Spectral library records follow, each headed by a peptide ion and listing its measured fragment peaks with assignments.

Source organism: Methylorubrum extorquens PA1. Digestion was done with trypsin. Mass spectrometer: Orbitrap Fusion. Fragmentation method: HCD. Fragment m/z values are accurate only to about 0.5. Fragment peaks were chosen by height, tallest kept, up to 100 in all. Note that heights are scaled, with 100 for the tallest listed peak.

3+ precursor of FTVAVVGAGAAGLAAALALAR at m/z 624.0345
peak 120.07 I=23 [imm(F)];
peak 129.19 I=21;
peak 133.10 I=19;
peak 157.08 I=10;
peak 175.08 I=33 [y1];
peak 198.48 I=12;
peak 231.18 I=21 [b2-H2O];
peak 246.16 I=16 [y2];
peak 282.15 I=12;
peak 310.37 I=15;
peak 313.12 I=10;
peak 328.01 I=13;
peak 329.81 I=12;
peak 330.41 I=12;
peak 344.53 I=15;
peak 354.36 I=12;
peak 356.03 I=15;
peak 359.23 I=25 [y3];
peak 373.06 I=11;
peak 377.53 I=11;
peak 383.96 I=10;
peak 398.51 I=15;
peak 401.16 I=24;
peak 412.41 I=15;
peak 414.50 I=20;
peak 416.62 I=11;
peak 419.24 I=42 [b4];
peak 427.57 I=17;
peak 430.30 I=53 [y4];
peak 431.36 I=17 [y4 iso1];
peak 435.04 I=12;
peak 438.38 I=14;
peak 442.19 I=20;
peak 443.40 I=18;
peak 447.47 I=14;
peak 448.30 I=26;
peak 455.65 I=12;
peak 466.73 I=14;
peak 469.28 I=25;
peak 472.58 I=27;
peak 481.37 I=10;
peak 490.40 I=24;
peak 499.41 I=14 [y11++];
peak 500.38 I=12;
peak 501.53 I=22 [b12++];
peak 512.28 I=20;
peak 518.34 I=23 [b5];
peak 522.75 I=11;
peak 523.46 I=17;
peak 529.53 I=14;
peak 532.15 I=18;
peak 538.61 I=14;
peak 543.36 I=20 [y5];
peak 544.31 I=14;
peak 556.48 I=31;
peak 558.24 I=17;
peak 579.29 I=15;
peak 582.69 I=16;
peak 583.64 I=15;
peak 589.46 I=28;
peak 593.65 I=12 [b14++];
peak 598.41 I=24;
peak 599.49 I=13;
peak 600.43 I=14;
peak 601.16 I=12;
peak 603.98 I=29;
peak 614.61 I=100 [y6];
peak 615.48 I=41 [y6 iso1];
peak 617.03 I=13;
peak 618.58 I=20;
peak 628.33 I=16;
peak 640.67 I=10;
peak 648.66 I=11;
peak 653.48 I=12;
peak 664.89 I=25;
peak 677.70 I=14;
peak 683.31 I=18;
peak 685.37 I=90 [y7];
peak 686.56 I=34 [y7 iso1];
peak 702.31 I=11;
peak 718.36 I=10;
peak 747.14 I=10;
peak 756.57 I=86 [y8 or b18++];
peak 757.55 I=40;
peak 775.05 I=12;
peak 797.32 I=11;
peak 801.72 I=10;
peak 802.85 I=12;
peak 803.84 I=19;
peak 829.84 I=17;
peak 869.98 I=10;
peak 926.64 I=43 [y10];
peak 927.76 I=20 [y10 iso1];
peak 944.66 I=14;
peak 963.49 I=10;
peak 997.83 I=15;
peak 998.79 I=20;
peak 1002.57 I=18;
peak 1019.85 I=14;
peak 1110.76 I=10
Posterior probability: 0.99

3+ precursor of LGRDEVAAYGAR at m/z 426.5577
peak 115.27 I=9;
peak 120.10 I=13;
peak 129.13 I=31;
peak 130.21 I=36;
peak 132.14 I=26;
peak 136.17 I=83 [imm(Y)];
peak 137.15 I=7;
peak 143.08 I=10;
peak 147.14 I=16;
peak 158.16 I=9;
peak 159.01 I=75;
peak 160.02 I=8;
peak 170.02 I=85;
peak 171.04 I=9;
peak 175.22 I=37 [y1];
peak 187.10 I=10;
peak 207.20 I=28;
peak 229.11 I=9;
peak 233.51 I=11;
peak 234.18 I=12;
peak 240.18 I=14;
peak 244.13 I=12;
peak 246.12 I=8 [y2];
peak 257.10 I=20;
peak 258.09 I=45;
peak 261.04 I=9;
peak 262.21 I=8;
peak 265.38 I=7;
peak 272.06 I=10;
peak 275.08 I=22;
peak 285.13 I=7 [y3-H2O];
peak 286.08 I=32;
peak 289.12 I=37;
peak 290.13 I=12;
peak 292.05 I=7;
peak 299.16 I=12;
peak 303.11 I=64 [y3];
peak 304.13 I=10;
peak 306.17 I=19;
peak 307.11 I=11;
peak 312.45 I=10;
peak 313.26 I=15;
peak 317.15 I=12;
peak 321.74 I=100;
peak 357.36 I=23;
peak 369.08 I=10;
peak 372.12 I=9;
peak 373.22 I=8;
peak 386.25 I=13;
peak 387.08 I=16;
peak 390.98 I=16;
peak 391.98 I=11;
peak 400.19 I=18;
peak 400.91 I=39;
peak 409.38 I=14;
peak 415.08 I=8;
peak 417.86 I=39;
peak 442.29 I=14 [b4];
peak 449.22 I=20;
peak 458.17 I=21;
peak 466.19 I=81 [y4];
peak 467.25 I=24 [y4 iso1];
peak 493.85 I=9;
peak 501.25 I=20;
peak 502.23 I=8;
peak 513.49 I=9;
peak 515.19 I=8;
peak 518.23 I=28;
peak 519.11 I=23;
peak 520.25 I=13;
peak 522.41 I=77;
peak 530.20 I=9;
peak 537.34 I=96 [y5];
peak 538.36 I=20 [y5 iso1];
peak 543.30 I=28;
peak 557.27 I=15;
peak 560.14 I=10;
peak 571.34 I=56 [b5];
peak 572.25 I=19 [b5 iso1];
peak 582.67 I=14;
peak 583.34 I=7;
peak 597.48 I=9;
peak 604.15 I=7;
peak 608.32 I=54 [y6];
peak 609.36 I=20 [y6 iso1];
peak 628.40 I=17;
peak 630.46 I=7;
peak 642.31 I=24;
peak 648.27 I=10;
peak 665.45 I=49;
peak 666.31 I=23;
peak 670.46 I=34 [b6];
peak 671.45 I=15 [b6 iso1];
peak 699.37 I=8;
peak 713.58 I=21;
peak 741.52 I=31 [b7];
peak 742.59 I=8 [b7 iso1];
peak 784.58 I=11;
peak 812.53 I=20 [b8];
peak 813.39 I=8 [b8 iso1]
Posterior probability: 0.99

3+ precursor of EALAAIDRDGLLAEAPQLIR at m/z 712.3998
peak 143.19 I=6;
peak 155.19 I=9;
peak 157.14 I=10 [y1-H2O];
peak 172.98 I=14;
peak 175.12 I=14 [y1];
peak 183.12 I=12 [b2-H2O];
peak 185.16 I=10;
peak 201.06 I=37 [b2];
peak 202.09 I=5;
peak 227.10 I=6;
peak 256.18 I=5;
peak 268.12 I=7;
peak 271.98 I=9;
peak 296.11 I=21 [b3-H2O];
peak 313.67 I=34 [y5++];
peak 314.28 I=13 [b3];
peak 334.94 I=5;
peak 339.10 I=6;
peak 340.11 I=7;
peak 349.70 I=10;
peak 350.96 I=5;
peak 367.18 I=15 [b4-H2O];
peak 385.07 I=12;
peak 401.32 I=5 [y3];
peak 411.22 I=5;
peak 428.33 I=5 [a5];
peak 438.13 I=14;
peak 442.11 I=5;
peak 456.26 I=9 [b5];
peak 506.82 I=10 [b10++];
peak 509.31 I=5;
peak 520.86 I=8;
peak 527.42 I=12;
peak 528.63 I=5;
peak 529.42 I=5 [y4];
peak 541.30 I=5;
peak 549.31 I=7;
peak 550.09 I=8;
peak 551.55 I=6;
peak 554.75 I=5;
peak 563.62 I=10 [b11++];
peak 564.35 I=7;
peak 585.23 I=9;
peak 592.46 I=6;
peak 598.99 I=5;
peak 608.19 I=5;
peak 612.33 I=7;
peak 619.93 I=10 [b12++];
peak 626.41 I=100 [y5];
peak 627.51 I=33 [y5 iso1];
peak 628.29 I=5;
peak 663.61 I=6;
peak 673.17 I=5;
peak 678.21 I=11;
peak 682.49 I=9;
peak 683.51 I=6;
peak 684.21 I=16;
peak 686.84 I=6;
peak 691.10 I=13;
peak 696.48 I=6;
peak 697.45 I=45 [y6];
peak 698.39 I=16 [y6 iso1];
peak 699.59 I=11;
peak 701.02 I=27;
peak 706.48 I=60 [p-H2O+++];
peak 707.39 I=19;
peak 726.90 I=19 [y13++];
peak 767.65 I=5;
peak 769.51 I=5;
peak 775.37 I=7;
peak 784.26 I=20 [y14++];
peak 785.09 I=11;
peak 823.44 I=5 [b8-NH3];
peak 826.57 I=45 [y7];
peak 827.58 I=22 [y7 iso1];
peak 828.56 I=5;
peak 829.65 I=6;
peak 831.81 I=5;
peak 840.87 I=53 [y15++];
peak 841.74 I=7;
peak 870.41 I=6;
peak 876.29 I=69 [y16++];
peak 877.18 I=18;
peak 897.60 I=42 [y8];
peak 898.62 I=21 [y8 iso1];
peak 911.86 I=83 [y17++];
peak 912.63 I=28;
peak 925.59 I=11;
peak 968.47 I=27 [y18++];
peak 969.18 I=7;
peak 994.66 I=10;
peak 1011.82 I=7;
peak 1012.73 I=8;
peak 1013.78 I=6;
peak 1054.61 I=5;
peak 1055.44 I=6;
peak 1107.65 I=15 [b11-H2O];
peak 1108.67 I=11 [b11-H2O iso1];
peak 1125.68 I=18 [b11];
peak 1126.64 I=14 [b11 iso1]
Posterior probability: 0.99

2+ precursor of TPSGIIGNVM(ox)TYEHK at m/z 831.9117
peak 155.24 I=14;
peak 171.09 I=41 [a2];
peak 199.14 I=20 [b2];
peak 213.09 I=23;
peak 227.26 I=17;
peak 246.12 I=16;
peak 266.14 I=21;
peak 284.09 I=43 [y2];
peak 286.25 I=13 [b3];
peak 298.19 I=18;
peak 307.12 I=14;
peak 325.25 I=31 [b4-H2O];
peak 327.27 I=17;
peak 333.05 I=12;
peak 343.23 I=32 [b4];
peak 355.03 I=49;
peak 356.93 I=12;
peak 384.15 I=13;
peak 428.26 I=88;
peak 438.29 I=18 [b5-H2O];
peak 439.19 I=14;
peak 451.60 I=16;
peak 456.30 I=78 [b5];
peak 468.22 I=12;
peak 476.22 I=17;
peak 478.05 I=12;
peak 498.16 I=12;
peak 505.28 I=23;
peak 515.85 I=13;
peak 524.25 I=16;
peak 541.41 I=45 [a6];
peak 545.74 I=12;
peak 569.45 I=39 [b6];
peak 571.23 I=13;
peak 590.41 I=26;
peak 592.44 I=17;
peak 593.58 I=14;
peak 604.54 I=16 [y10++];
peak 610.06 I=14;
peak 621.94 I=12;
peak 640.09 I=11;
peak 651.04 I=15;
peak 677.26 I=19 [y5];
peak 686.22 I=21;
peak 692.41 I=14;
peak 717.59 I=12;
peak 724.55 I=17;
peak 727.63 I=12;
peak 733.07 I=11 [y13++];
peak 738.05 I=12;
peak 741.56 I=11;
peak 759.54 I=14;
peak 760.39 I=24;
peak 767.25 I=13;
peak 777.57 I=16;
peak 779.25 I=12;
peak 781.37 I=42 [y14++];
peak 782.03 I=28;
peak 784.05 I=16;
peak 789.52 I=36;
peak 790.90 I=21;
peak 792.09 I=27;
peak 800.29 I=70;
peak 810.01 I=19;
peak 814.28 I=28;
peak 815.75 I=19;
peak 823.10 I=93 [p-H2O++];
peak 824.47 I=24 [y6];
peak 826.45 I=22;
peak 839.87 I=31;
peak 860.41 I=14;
peak 873.59 I=15;
peak 897.82 I=23;
peak 908.29 I=17;
peak 923.59 I=24 [y7];
peak 932.53 I=18;
peak 938.14 I=14;
peak 947.28 I=31;
peak 955.59 I=14;
peak 967.39 I=29;
peak 980.62 I=13;
peak 985.56 I=14;
peak 1000.23 I=12;
peak 1001.27 I=16;
peak 1010.25 I=37;
peak 1011.00 I=12;
peak 1012.62 I=15;
peak 1030.52 I=43;
peak 1032.79 I=12;
peak 1037.61 I=16 [y8];
peak 1094.57 I=100 [y9];
peak 1095.47 I=43 [y9 iso1];
peak 1143.55 I=46;
peak 1182.68 I=14;
peak 1190.60 I=13 [y10-NH3];
peak 1207.69 I=64 [y10];
peak 1208.84 I=22 [y10 iso1];
peak 1320.84 I=15 [y11];
peak 1400.74 I=30;
peak 1464.76 I=21 [y13]
Posterior probability: 0.99

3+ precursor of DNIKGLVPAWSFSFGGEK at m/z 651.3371
peak 120.26 I=18 [imm(F)];
peak 130.16 I=35 [y1-NH3];
peak 136.15 I=15;
peak 159.03 I=100 [imm(W)];
peak 169.19 I=13;
peak 173.27 I=19;
peak 175.08 I=12;
peak 201.20 I=14;
peak 207.16 I=17;
peak 257.13 I=10;
peak 257.95 I=21;
peak 272.11 I=11;
peak 288.00 I=12;
peak 325.94 I=11;
peak 343.18 I=12 [b3];
peak 355.18 I=20;
peak 371.36 I=10;
peak 382.12 I=20;
peak 390.18 I=27 [y4];
peak 398.26 I=11;
peak 433.19 I=12;
peak 441.11 I=13;
peak 442.33 I=18;
peak 487.63 I=16;
peak 498.38 I=19;
peak 504.17 I=11;
peak 508.11 I=12;
peak 513.94 I=16;
peak 514.56 I=20;
peak 529.38 I=12;
peak 532.38 I=15;
peak 538.14 I=14;
peak 552.50 I=12;
peak 557.23 I=17;
peak 561.41 I=11;
peak 566.52 I=18;
peak 582.00 I=24;
peak 583.45 I=31;
peak 585.21 I=11;
peak 590.29 I=12;
peak 591.11 I=22;
peak 595.97 I=20;
peak 596.93 I=12;
peak 599.73 I=23;
peak 600.37 I=11;
peak 601.80 I=13;
peak 606.56 I=29;
peak 607.41 I=25;
peak 610.88 I=16;
peak 611.63 I=14;
peak 615.79 I=13;
peak 617.23 I=13;
peak 619.99 I=12;
peak 620.85 I=17;
peak 623.31 I=36;
peak 624.39 I=61 [y6];
peak 625.40 I=24 [y6 iso1];
peak 626.26 I=17;
peak 630.01 I=21;
peak 632.15 I=21;
peak 633.50 I=33;
peak 634.40 I=32;
peak 638.77 I=13;
peak 641.63 I=29;
peak 642.36 I=36;
peak 643.18 I=17;
peak 643.85 I=10;
peak 645.77 I=68 [p-H2O+++];
peak 646.54 I=33;
peak 647.50 I=30;
peak 653.96 I=29;
peak 656.73 I=15;
peak 657.42 I=11;
peak 659.85 I=13;
peak 686.72 I=21;
peak 687.33 I=18;
peak 701.54 I=11;
peak 710.66 I=34;
peak 712.43 I=11;
peak 729.59 I=13;
peak 734.56 I=18;
peak 737.34 I=14;
peak 740.51 I=49 [b7];
peak 744.19 I=13;
peak 746.20 I=21;
peak 771.45 I=59 [y7];
peak 772.50 I=55;
peak 784.08 I=10;
peak 803.39 I=12;
peak 809.92 I=18;
peak 837.09 I=10;
peak 858.50 I=83 [y8];
peak 859.53 I=40 [y8 iso1];
peak 863.50 I=12;
peak 884.88 I=16;
peak 888.63 I=13;
peak 908.49 I=31 [b9];
peak 909.51 I=16 [b9 iso1];
peak 1044.74 I=14;
peak 1115.53 I=12 [y10]
Posterior probability: 0.99

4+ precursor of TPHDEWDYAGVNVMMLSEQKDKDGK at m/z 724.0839
peak 129.17 I=25 [y1-H2O];
peak 130.27 I=9;
peak 136.10 I=71 [imm(Y)];
peak 157.04 I=11;
peak 159.03 I=5 [imm(W)];
peak 186.20 I=12 [y2-H2O];
peak 204.16 I=20 [y2];
peak 207.14 I=5;
peak 223.18 I=19;
peak 251.06 I=57;
peak 253.12 I=6;
peak 263.18 I=5;
peak 270.90 I=13;
peak 319.08 I=6 [y3];
peak 342.16 I=8;
peak 369.74 I=6;
peak 383.58 I=6;
peak 390.39 I=6;
peak 429.74 I=6;
peak 433.41 I=7;
peak 441.26 I=17 [b7++];
peak 446.94 I=7;
peak 478.23 I=6;
peak 508.52 I=14;
peak 509.35 I=8;
peak 513.73 I=12;
peak 515.37 I=6;
peak 522.90 I=26 [b8++];
peak 544.18 I=5;
peak 559.00 I=5;
peak 569.12 I=11;
peak 578.16 I=20;
peak 587.06 I=33 [b10++];
peak 614.10 I=6;
peak 622.63 I=7;
peak 639.90 I=17 [y11++];
peak 641.48 I=7;
peak 643.18 I=6;
peak 665.23 I=7;
peak 671.42 I=6;
peak 683.27 I=10;
peak 684.36 I=10 [b12-H2O++];
peak 690.33 I=7 [y6];
peak 693.57 I=9 [b12++];
peak 696.21 I=14;
peak 697.19 I=14;
peak 698.47 I=9;
peak 705.56 I=77 [y12++];
peak 706.44 I=15;
peak 709.34 I=6;
peak 710.57 I=7;
peak 716.14 I=6;
peak 717.79 I=10;
peak 726.38 I=6;
peak 729.37 I=6;
peak 745.96 I=7;
peak 751.51 I=6;
peak 753.41 I=6;
peak 754.67 I=17;
peak 755.41 I=10;
peak 756.18 I=6;
peak 760.66 I=9;
peak 765.92 I=11;
peak 780.29 I=11;
peak 788.99 I=8;
peak 799.50 I=6;
peak 802.65 I=6;
peak 803.51 I=20;
peak 804.37 I=5;
peak 812.15 I=80 [y14++];
peak 812.90 I=22;
peak 817.69 I=17;
peak 823.87 I=7;
peak 825.63 I=7;
peak 826.73 I=9;
peak 861.44 I=9 [y15++];
peak 862.19 I=10;
peak 863.21 I=6;
peak 881.29 I=46 [b7];
peak 882.22 I=32 [b7 iso1];
peak 890.26 I=100 [y16++];
peak 891.12 I=39;
peak 901.83 I=6;
peak 916.61 I=6;
peak 917.69 I=6;
peak 925.70 I=53 [y17++];
peak 926.59 I=11;
peak 948.95 I=6;
peak 953.54 I=6;
peak 1007.36 I=9 [y18++];
peak 1016.52 I=7;
peak 1034.54 I=15 [y9];
peak 1035.75 I=9;
peak 1044.51 I=10 [b8];
peak 1045.50 I=7 [b8 iso1];
peak 1147.74 I=8 [y10];
peak 1172.55 I=15 [b10];
peak 1197.76 I=20;
peak 1198.75 I=16;
peak 1419.66 I=6
Posterior probability: 0.99